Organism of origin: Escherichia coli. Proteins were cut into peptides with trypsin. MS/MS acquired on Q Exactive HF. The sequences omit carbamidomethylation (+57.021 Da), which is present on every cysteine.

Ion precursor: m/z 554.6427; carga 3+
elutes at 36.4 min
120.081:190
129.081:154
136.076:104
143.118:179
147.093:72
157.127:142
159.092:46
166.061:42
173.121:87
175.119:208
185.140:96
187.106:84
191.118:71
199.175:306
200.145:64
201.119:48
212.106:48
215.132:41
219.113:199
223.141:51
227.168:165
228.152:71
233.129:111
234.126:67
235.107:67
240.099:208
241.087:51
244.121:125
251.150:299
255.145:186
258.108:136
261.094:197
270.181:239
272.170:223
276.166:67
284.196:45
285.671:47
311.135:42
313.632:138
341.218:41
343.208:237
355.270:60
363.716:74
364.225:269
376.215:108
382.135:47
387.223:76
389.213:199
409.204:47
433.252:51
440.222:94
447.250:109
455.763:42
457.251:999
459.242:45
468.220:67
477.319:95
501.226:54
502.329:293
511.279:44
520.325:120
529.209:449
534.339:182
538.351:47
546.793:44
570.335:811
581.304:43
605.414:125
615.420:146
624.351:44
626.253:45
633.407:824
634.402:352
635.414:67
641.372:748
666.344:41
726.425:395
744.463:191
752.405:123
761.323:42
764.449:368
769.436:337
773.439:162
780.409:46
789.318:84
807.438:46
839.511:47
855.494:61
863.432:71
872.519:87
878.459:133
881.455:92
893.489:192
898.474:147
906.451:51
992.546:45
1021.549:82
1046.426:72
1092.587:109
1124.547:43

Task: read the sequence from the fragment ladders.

The precursor is at m/z 554.6427, its charge is 3+, and its neutral mass is 1660.906 Da.

y series, read from the C-terminus, beginning at water plus a proton (19.018):
y1 175.119: +156.101 = R
y2 272.170: +97.051 = P
y3 343.208: +71.038 = A
y4 457.251: +114.043 = N
y5 570.335: +113.084 = L/I
y6 641.372: +71.037 = A
y7 769.436: +128.064 = Q
y8 898.474: +129.038 = E
Going from the last y ion to the whole peptide (MH+): 763.44 = unidentified residues

b series read N-terminus first; origin at a proton (1.007):
b2 251.150: +250.143 = possibly H + L/I (order not shown)
b4 477.319: +226.169 = tentatively L/I + L/I
b5 534.339: +57.020 = G
b6 633.407: +99.068 = V
b7 764.449: +131.042 = M
b8 893.489: +129.040 = E
b9 1021.549: +128.060 = Q
b10 1092.587: +71.038 = A

Result: <250.143><226.169>GVMEQALNAPR, incomplete where a mass is shown. Read L as L or I.

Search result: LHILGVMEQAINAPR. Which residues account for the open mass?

LH accounts for the 250.143 gap (calc. 250.143).
IL accounts for the 226.169 gap (calc. 226.168).
Its calculated mass is 1660.908 Da, and the precursor gives 1660.906.

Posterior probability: 99%
Fragment ions: 457.251 = y4 | 633.407 = b6 | 570.335 = y5 | 641.372 = y6 | 764.449 = b7 | 769.436 = y7 | 251.150 = b2 | 270.181 = int LGV | 343.208 = y3 | 272.170 = y2 | 240.099 = int EQ-H2O | 175.119 = y1 | 893.489 = b8 | 255.145 = y2-NH3 | 534.339 = b5 | 898.474 = y8 | 258.108 = int EQ | 605.414 = a6 | 752.405 = y7-NH3 | 447.250 = b8++ | 1092.587 = b10 | 477.319 = b4 | 440.222 = y4-NH3 | 881.455 = y8-NH3 | 1021.549 = b9 | 285.671 = y5++ | 284.196 = int ILG | 624.351 = y6-NH3 | 511.279 = b9++ | 546.793 = b10++